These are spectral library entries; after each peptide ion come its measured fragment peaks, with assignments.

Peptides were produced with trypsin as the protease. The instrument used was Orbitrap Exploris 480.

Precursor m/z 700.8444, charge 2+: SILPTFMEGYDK
120.081(0.21) <Imm-F>,129.102(0.13) <y1-H2O>,136.076(0.22) <Imm-Y>,
147.113(0.10) <y1>,157.134(0.08),173.128(0.32) <a2>,
201.123(0.35) <b2>,227.103(0.09),310.176(0.13),
369.249(0.09),382.209(0.11),399.271(0.13),
482.225(0.09) <y4>,536.271(0.43),617.361(0.12),
730.445(0.09),742.307(0.11) <y6>,746.415(0.08),
786.367(0.10),831.493(0.14),859.501(0.09),
888.515(1.00),889.378(0.19) <y7>,900.408(0.21),
905.378(0.16),942.460(0.11),990.421(0.21) <y8>,
1001.599(0.31),1040.453(0.09),1055.546(0.14),
1068.442(0.26),1087.476(0.68) <y9>,1088.631(0.58),
1126.607(0.10),1154.605(0.18),1167.510(0.13),
1174.672(0.08),1198.679(0.17),1216.691(0.10),
1287.733(0.08)
Certainty: 98%

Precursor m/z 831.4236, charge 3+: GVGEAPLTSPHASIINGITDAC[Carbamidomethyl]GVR
129.102(0.35) <a2>,157.097(0.09) <b2>,175.118(0.10) <y1>,
187.071(0.10) <int. GE>,201.087(0.22) <int. EA>,204.134(0.09),
217.134(0.09),245.129(0.08),258.109(0.14) <int. GEA>,
272.124(0.11),454.193(0.14),462.219(0.10),
562.279(0.10) <y5>,675.330(0.10),778.349(0.18) <y7>,
827.466(0.11),838.394(0.20),926.532(0.09),
948.456(0.09) <y9>,967.436(0.42),1055.576(0.10),
1062.501(0.22) <y10>,1080.521(0.36),1140.536(0.21),
1147.505(0.10),1175.588(0.19) <y11>,1193.606(0.17),
1226.602(0.11),1233.553(0.19),1298.657(0.10),
1308.629(0.09),1365.653(0.35),1375.702(0.20) <y13>,
1446.737(0.15) <y14>,1680.848(0.34) <y16>,1868.927(0.11) <y18>,
2061.063(0.17) <y20-H2O>,2079.064(1.00) <y20>,2150.100(0.30) <y21>,
2336.176(0.14) <y23>
Certainty: 99%

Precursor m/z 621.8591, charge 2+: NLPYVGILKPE
120.081(0.60),129.102(0.52),136.076(0.15) <Imm-Y>,
157.134(0.24),183.113(0.18),185.129(0.20),
200.139(1.00) <a2>,228.135(0.14) <b2>,233.129(0.53),
242.187(0.26),245.114(0.56) <y2>,261.124(0.58),
314.171(0.16),338.138(0.34),355.165(0.21),
360.192(0.21) <int. PYV>,367.270(0.18),373.209(0.23) <y3>,
381.228(0.23),383.265(0.15) <int. VGIL>,409.292(0.65),
417.214(0.27) <int. PYVG>,468.249(0.35),502.302(0.19),
530.298(0.39) <int. PYVGI>,602.334(0.19),615.386(0.16),
643.382(0.34) <int. PYVGIL>,656.398(0.45) <y6>,687.467(0.14),
714.414(0.18),715.418(0.44),755.466(0.42) <y7>,
771.477(0.27),814.486(0.32),918.528(0.24) <y8>,
927.569(0.22),1015.583(0.74) <y9>,1022.512(0.22),
1056.611(0.19)
Certainty: 99%

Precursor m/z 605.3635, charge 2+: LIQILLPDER
110.071(0.35),120.081(0.59),129.102(0.12),
136.076(0.08),175.119(0.08) <y1>,185.165(0.27),
187.144(0.12),199.181(0.19) <a2>,209.103(0.07),
213.160(1.00),221.104(0.10),227.176(0.08) <b2>,
233.165(0.67),238.130(0.10),242.150(0.08),
247.129(0.20),255.146(0.08),261.160(0.57),
292.141(0.10),304.162(0.30) <y2>,306.193(0.52),
315.207(0.19),355.234(0.21) <b3>,360.228(0.79),
377.229(0.18),394.197(0.15),445.317(0.07),
490.244(0.18),494.235(0.10),516.241(0.25) <y4>,
520.251(0.18),588.313(0.11),592.105(0.18),
629.325(0.22) <y5>,742.409(0.44) <y6>,855.493(0.33) <y7>,
965.552(0.14),966.526(0.10) <y8-NH3>,983.551(0.31) <y8>,
1087.533(0.07)
Certainty: 99%